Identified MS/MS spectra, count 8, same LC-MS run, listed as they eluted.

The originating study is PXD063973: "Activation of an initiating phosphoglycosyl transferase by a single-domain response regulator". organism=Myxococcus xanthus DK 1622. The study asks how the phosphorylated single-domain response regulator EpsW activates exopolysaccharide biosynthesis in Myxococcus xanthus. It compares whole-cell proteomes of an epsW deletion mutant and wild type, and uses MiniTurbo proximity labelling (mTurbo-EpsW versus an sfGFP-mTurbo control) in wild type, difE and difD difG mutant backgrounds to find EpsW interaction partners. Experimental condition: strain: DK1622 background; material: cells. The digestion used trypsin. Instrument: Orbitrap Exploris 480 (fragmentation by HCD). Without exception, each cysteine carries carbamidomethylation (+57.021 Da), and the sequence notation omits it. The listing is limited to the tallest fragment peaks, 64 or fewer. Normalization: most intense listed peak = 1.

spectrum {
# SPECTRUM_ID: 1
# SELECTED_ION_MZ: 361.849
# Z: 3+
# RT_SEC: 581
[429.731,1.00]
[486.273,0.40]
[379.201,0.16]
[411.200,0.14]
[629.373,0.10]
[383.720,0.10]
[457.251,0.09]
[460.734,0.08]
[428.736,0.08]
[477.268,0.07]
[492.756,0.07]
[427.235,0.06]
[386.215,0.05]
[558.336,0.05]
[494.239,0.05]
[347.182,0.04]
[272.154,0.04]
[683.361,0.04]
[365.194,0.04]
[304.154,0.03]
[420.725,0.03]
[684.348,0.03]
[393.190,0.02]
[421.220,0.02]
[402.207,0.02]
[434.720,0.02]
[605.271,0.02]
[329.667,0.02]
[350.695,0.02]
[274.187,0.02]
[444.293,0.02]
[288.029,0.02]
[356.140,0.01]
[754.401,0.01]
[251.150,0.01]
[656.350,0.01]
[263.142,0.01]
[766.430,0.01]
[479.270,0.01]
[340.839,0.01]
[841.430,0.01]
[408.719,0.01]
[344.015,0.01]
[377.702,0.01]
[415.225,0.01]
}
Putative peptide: HINPQTSMR
Estimated confidence: 90%
Modified residues: none
Fragment ions: [(251.150, "b2"), (347.182, "b3-H2O"), (365.194, "b3"), (393.190, "y3"), (494.239, "y4"), (605.271, "y5-NH3")]
Looks chimeric with: VMSHANAVVR [z=3] - y2 274.187, y4 444.293, y5 558.336, y6 629.373, y7 766.430

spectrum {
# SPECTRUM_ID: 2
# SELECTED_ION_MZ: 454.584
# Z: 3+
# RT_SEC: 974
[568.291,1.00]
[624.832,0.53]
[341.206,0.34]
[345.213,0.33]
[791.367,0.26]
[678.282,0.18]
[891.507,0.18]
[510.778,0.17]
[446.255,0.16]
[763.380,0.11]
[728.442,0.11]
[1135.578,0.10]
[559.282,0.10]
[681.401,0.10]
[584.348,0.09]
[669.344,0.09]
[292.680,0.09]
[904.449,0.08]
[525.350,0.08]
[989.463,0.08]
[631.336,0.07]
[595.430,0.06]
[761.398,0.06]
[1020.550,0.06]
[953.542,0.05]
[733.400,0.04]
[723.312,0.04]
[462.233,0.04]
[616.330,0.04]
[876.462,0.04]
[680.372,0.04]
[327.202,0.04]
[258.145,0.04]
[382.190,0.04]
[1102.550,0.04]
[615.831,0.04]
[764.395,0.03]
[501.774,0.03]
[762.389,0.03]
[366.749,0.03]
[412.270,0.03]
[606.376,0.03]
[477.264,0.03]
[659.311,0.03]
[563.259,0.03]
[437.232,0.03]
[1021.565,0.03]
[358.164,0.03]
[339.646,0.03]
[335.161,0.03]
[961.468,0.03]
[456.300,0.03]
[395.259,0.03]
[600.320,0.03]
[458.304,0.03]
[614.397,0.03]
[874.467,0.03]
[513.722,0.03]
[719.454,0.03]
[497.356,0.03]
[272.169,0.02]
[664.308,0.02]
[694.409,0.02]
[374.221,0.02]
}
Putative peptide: IIDEYNRIPTK
Estimated confidence: 99%
Modified residues: none
Fragment ions: [(327.202, "y3-H2O"), (345.213, "y3"), (358.164, "internal IDE"), (446.255, "y7++"), (458.304, "y4"), (501.774, "y8-H2O++"), (510.778, "y8++"), (559.282, "y9-H2O++"), (563.259, "internal EYNR"), (568.291, "y9++"), (614.397, "y5"), (615.831, "y10-H2O++"), (616.330, "y10-H2O++ isotope"), (624.832, "y10++"), (728.442, "y6"), (874.467, "y7-NH3"), (876.462, "a7"), (891.507, "y7"), (904.449, "b7"), (1020.550, "y8"), (1135.578, "y9")]

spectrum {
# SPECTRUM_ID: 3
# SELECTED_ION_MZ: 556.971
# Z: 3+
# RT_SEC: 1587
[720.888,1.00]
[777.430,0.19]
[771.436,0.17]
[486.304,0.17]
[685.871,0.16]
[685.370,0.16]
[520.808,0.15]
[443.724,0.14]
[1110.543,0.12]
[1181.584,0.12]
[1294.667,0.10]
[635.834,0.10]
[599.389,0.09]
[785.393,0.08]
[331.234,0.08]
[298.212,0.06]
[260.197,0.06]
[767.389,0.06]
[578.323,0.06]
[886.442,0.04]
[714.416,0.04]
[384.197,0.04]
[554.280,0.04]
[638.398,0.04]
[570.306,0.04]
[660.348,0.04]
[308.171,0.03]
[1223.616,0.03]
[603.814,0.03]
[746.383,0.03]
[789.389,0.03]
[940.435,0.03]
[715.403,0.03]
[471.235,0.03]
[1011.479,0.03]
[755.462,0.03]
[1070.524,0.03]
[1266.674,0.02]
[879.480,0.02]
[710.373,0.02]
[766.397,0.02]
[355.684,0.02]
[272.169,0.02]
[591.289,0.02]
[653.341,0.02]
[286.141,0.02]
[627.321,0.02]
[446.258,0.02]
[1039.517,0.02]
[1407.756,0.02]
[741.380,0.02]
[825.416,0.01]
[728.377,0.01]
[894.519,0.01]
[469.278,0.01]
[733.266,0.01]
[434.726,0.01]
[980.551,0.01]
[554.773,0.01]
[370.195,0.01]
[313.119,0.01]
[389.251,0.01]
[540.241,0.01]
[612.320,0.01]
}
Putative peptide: AHVYVGTGLGDLPTIR
Estimated confidence: 99%
Modified residues: none
Fragment ions: [(286.141, "internal LGD"), (308.171, "b3"), (355.684, "b7-H2O++"), (384.197, "b8-H2O++"), (389.251, "y3"), (469.278, "y4-NH3"), (471.235, "b4"), (486.304, "y4"), (570.306, "b5"), (599.389, "y5"), (627.321, "b6"), (714.416, "y6"), (728.377, "b7"), (767.389, "b8-H2O"), (771.436, "y7"), (785.393, "b8"), (1070.524, "b11")]

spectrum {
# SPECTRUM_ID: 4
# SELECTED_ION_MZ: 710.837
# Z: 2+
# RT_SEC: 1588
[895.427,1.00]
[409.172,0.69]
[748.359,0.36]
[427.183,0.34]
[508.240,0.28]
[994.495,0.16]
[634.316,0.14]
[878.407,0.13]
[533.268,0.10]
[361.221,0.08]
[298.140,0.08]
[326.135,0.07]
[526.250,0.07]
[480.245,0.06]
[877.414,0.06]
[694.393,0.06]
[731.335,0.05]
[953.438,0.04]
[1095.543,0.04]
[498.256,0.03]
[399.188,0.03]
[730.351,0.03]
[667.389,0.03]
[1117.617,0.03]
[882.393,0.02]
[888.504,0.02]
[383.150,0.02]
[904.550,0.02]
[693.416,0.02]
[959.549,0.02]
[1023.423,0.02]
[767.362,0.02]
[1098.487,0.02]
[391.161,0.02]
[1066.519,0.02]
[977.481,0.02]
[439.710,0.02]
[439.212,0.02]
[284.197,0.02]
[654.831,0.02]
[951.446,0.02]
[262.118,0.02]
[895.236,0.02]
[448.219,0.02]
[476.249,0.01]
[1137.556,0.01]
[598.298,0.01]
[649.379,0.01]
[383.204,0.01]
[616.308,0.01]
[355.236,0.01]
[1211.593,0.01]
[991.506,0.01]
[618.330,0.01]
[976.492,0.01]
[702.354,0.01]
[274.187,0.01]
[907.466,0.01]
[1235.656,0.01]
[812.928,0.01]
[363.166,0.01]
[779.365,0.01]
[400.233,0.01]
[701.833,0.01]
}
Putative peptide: (-17.03)-QDVTVFNTGDSVR
Estimated confidence: 99%
Modified residues: cyclisation to pyroglutamate on the N-terminus
Fragment ions: [(262.118, "internal FN"), (274.187, "y2"), (298.140, "a3"), (326.135, "b3"), (361.221, "y3"), (363.166, "internal FNT"), (399.188, "a4"), (409.172, "b4-H2O"), (427.183, "b4"), (439.212, "y8-H2O++"), (439.710, "y8-H2O++ isotope"), (448.219, "y8++"), (476.249, "y4"), (498.256, "a5"), (508.240, "b5-H2O"), (526.250, "b5"), (533.268, "y5"), (616.308, "y6-H2O"), (634.316, "y6"), (701.833, "parent-H2O++"), (730.351, "y7-H2O"), (731.335, "y7-NH3"), (748.359, "y7"), (877.414, "y8-H2O"), (878.407, "y8-NH3"), (895.427, "y8"), (976.492, "y9-H2O"), (994.495, "y9"), (1095.543, "y10")]

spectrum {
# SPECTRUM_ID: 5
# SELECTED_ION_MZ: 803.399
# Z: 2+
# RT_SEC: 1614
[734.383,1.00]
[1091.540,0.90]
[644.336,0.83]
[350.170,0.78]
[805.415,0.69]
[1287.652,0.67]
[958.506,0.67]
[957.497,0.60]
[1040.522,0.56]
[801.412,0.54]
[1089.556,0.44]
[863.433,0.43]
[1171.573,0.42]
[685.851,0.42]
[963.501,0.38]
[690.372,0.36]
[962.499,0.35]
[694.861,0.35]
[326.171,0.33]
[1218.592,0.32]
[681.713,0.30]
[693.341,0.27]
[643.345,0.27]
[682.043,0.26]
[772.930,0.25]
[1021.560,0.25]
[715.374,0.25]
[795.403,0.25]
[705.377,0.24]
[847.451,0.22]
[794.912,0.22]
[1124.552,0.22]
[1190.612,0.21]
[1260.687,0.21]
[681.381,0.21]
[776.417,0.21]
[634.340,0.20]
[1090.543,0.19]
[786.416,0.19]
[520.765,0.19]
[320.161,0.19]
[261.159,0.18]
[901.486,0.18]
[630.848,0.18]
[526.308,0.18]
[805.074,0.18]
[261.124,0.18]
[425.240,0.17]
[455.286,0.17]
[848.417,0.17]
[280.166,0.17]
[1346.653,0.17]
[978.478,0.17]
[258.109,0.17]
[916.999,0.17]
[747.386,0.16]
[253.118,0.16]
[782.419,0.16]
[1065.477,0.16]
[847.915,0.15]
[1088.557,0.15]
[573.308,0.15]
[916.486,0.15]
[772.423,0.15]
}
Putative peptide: FLQEMGVSAPELER
Estimated confidence: 90%
Modified residues: none
Fragment ions: [(261.159, "b2"), (643.345, "y5"), (801.412, "y7"), (957.497, "y9"), (958.506, "y9 isotope"), (1088.557, "y10")]

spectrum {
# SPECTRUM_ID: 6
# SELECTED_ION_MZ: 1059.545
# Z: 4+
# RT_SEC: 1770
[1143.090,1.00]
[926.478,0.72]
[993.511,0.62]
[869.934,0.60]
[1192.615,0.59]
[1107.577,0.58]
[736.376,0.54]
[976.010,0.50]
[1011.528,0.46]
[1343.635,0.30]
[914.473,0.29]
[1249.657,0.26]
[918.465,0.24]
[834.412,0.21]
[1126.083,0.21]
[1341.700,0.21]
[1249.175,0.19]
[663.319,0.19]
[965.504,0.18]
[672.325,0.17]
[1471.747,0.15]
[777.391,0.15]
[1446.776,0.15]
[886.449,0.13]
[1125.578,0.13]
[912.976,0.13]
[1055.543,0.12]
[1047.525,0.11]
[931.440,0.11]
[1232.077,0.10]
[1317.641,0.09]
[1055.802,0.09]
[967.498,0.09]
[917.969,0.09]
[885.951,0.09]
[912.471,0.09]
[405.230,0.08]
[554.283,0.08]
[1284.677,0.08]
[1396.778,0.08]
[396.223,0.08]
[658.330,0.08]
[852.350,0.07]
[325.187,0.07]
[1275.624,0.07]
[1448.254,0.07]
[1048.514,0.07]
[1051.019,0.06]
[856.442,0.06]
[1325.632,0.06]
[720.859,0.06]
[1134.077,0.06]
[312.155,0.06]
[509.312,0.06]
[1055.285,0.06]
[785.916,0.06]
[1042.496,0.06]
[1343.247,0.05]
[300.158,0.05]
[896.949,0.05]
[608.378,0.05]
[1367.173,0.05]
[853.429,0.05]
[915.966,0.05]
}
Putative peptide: TLANQEHHPESVPINALVAVEGTPLQEQQRVETVDMVR
Estimated confidence: 90%
Modified residues: none
Fragment ions: [(300.158, "internal AVE"), (325.187, "internal PIN"), (396.223, "internal PINA"), (405.230, "y3"), (509.312, "internal PINAL"), (608.378, "internal PINALV"), (663.319, "b12-H2O++"), (672.325, "b12++"), (720.859, "b13++"), (736.376, "y12-H2O++"), (777.391, "b14++"), (834.412, "b15++"), (869.934, "b16++"), (914.473, "y15++"), (917.969, "b17-NH3++"), (926.478, "b17++"), (931.440, "b8"), (967.498, "b18-NH3++"), (976.010, "b18++"), (993.511, "y17++"), (1011.528, "b19++"), (1055.285, "parent-NH3++++"), (1055.543, "parent-NH3++++ isotope"), (1055.802, "parent-NH3++++ 2nd isotope"), (1107.577, "y19++"), (1125.578, "b21++"), (1126.083, "b21++ isotope"), (1134.077, "y20-H2O++"), (1143.090, "y20++"), (1192.615, "y21++"), (1249.175, "y22++"), (1284.677, "y23++"), (1325.632, "b12-H2O"), (1341.700, "y24++"), (1343.635, "b12"), (1446.776, "y26++"), (1471.747, "y12-H2O")]

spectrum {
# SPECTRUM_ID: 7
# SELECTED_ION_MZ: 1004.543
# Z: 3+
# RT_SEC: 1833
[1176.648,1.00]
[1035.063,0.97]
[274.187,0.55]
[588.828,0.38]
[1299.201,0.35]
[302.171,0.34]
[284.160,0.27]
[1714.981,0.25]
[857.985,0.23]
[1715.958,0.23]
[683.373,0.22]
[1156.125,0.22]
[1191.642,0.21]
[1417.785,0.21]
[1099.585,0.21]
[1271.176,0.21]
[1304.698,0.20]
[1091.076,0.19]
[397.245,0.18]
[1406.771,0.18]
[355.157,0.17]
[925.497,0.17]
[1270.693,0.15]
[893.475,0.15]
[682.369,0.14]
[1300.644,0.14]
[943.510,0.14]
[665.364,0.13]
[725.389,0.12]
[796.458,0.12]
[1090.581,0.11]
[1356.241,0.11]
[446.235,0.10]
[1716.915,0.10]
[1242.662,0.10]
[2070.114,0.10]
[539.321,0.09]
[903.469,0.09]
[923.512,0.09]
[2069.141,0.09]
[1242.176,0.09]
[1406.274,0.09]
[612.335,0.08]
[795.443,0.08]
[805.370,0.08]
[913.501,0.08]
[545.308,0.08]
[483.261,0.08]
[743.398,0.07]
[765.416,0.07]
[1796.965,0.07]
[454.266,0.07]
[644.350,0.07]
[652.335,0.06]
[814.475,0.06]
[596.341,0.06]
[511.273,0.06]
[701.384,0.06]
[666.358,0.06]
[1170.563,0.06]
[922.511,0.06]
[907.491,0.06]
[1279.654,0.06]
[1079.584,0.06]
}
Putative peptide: TVTLGGTALEPEQPTVLQPGVQLHVGDVR
Estimated confidence: 99%
Modified residues: none
Fragment ions: [(274.187, "y2"), (284.160, "b3-H2O"), (302.171, "b3"), (397.245, "b4-H2O"), (446.235, "y4"), (454.266, "b5-H2O"), (539.321, "internal PTVLQ"), (545.308, "y5"), (588.828, "y11++"), (612.335, "b7-H2O"), (644.350, "y12-NH3++"), (652.335, "internal PEQPTV"), (682.369, "y6"), (683.373, "b8-H2O"), (701.384, "b8"), (795.443, "y7"), (796.458, "b9-H2O"), (814.475, "b9"), (857.985, "y16++"), (913.501, "y17-NH3++"), (923.512, "y8"), (925.497, "b10-H2O"), (943.510, "b10"), (1035.063, "y19++"), (1079.584, "y10"), (1090.581, "y20-H2O++"), (1091.076, "y20-NH3++"), (1099.585, "y20++"), (1156.125, "y21++"), (1176.648, "y11"), (1191.642, "y22++"), (1242.176, "y23++"), (1270.693, "y24++"), (1279.654, "b13-H2O"), (1299.201, "y25++"), (1304.698, "y12"), (1406.274, "y27++"), (1406.771, "y27++ isotope"), (1417.785, "y13"), (1714.981, "y16"), (2069.141, "y19")]

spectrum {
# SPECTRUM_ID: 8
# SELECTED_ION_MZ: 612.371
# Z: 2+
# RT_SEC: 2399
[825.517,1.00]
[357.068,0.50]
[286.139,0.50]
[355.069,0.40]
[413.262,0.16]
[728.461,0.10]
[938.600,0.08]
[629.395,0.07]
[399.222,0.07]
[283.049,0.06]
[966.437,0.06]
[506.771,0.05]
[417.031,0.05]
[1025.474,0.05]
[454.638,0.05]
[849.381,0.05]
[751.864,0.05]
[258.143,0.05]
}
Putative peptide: GEVLPVLDLLR
Estimated confidence: 90%
Modified residues: none
Fragment ions: [(258.143, "a3"), (286.139, "b3"), (399.222, "b4"), (413.262, "y7++"), (629.395, "y5"), (728.461, "y6"), (825.517, "y7"), (938.600, "y8")]